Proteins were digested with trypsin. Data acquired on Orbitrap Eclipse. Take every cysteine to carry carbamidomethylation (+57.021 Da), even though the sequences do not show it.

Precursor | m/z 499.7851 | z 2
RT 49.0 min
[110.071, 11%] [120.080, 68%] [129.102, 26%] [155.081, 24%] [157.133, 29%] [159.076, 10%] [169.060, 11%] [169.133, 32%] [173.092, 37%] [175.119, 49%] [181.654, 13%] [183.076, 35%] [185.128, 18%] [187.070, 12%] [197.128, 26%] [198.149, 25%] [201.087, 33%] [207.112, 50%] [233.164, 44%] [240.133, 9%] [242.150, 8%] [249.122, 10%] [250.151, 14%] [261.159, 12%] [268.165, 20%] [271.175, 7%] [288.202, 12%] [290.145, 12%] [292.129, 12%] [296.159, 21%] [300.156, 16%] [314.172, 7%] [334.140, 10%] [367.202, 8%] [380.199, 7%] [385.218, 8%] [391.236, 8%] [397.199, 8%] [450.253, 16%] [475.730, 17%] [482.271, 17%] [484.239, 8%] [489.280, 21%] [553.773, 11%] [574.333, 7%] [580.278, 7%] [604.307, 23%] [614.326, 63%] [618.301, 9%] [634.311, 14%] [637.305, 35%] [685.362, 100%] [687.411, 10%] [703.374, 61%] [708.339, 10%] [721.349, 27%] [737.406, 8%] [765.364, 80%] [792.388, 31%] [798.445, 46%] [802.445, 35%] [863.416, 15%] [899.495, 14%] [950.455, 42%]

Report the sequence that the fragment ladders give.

The precursor is at m/z 499.7851, its charge is 2+, and its neutral mass is 997.556 Da.

y ladder, read from the C-terminal end, beginning with water plus a proton (19.018):
y1 175.119: +156.101 = R
y ion 489.280: +314.161 = a mass that would fit K + W
y ion 604.307: +115.027 = D
y ion 703.374: +99.067 = V
y ion 802.445: +99.071 = V
y ion 899.495: +97.050 = P
Gap from the last y ion to MH+: 99.07 = V

What the steps support is VPVVD<314.161>R; they leave the rest open.

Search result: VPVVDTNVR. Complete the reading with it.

TNV accounts for the 314.161 gap (calc. 314.159).
The whole peptide comes to 997.556 Da, against 997.556 measured.

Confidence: confident
Assignments: a2 = 169.13, y1 = 175.12, b2 = 197.13, internal-VVD = 314.17, y8(2+) = 450.25, y4 = 489.28, y5 = 604.31, y6-H2O = 685.36, y6 = 703.37, y7 = 802.45, y8 = 899.50